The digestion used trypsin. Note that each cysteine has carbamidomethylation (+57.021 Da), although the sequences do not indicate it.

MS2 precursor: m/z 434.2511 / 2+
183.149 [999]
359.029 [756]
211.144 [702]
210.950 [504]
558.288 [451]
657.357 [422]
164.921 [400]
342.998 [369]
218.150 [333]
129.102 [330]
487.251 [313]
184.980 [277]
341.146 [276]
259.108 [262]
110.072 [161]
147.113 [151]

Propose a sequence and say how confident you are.
PLVAGPDAK (99%)

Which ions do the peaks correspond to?
147.113	y1
218.150	y2
487.251	y5
558.288	y6
657.357	y7
211.144	b2
129.102	y1-H2O
183.149	a2
341.146	internal AGPD

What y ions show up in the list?
y1, y2, y5, y6 and y7.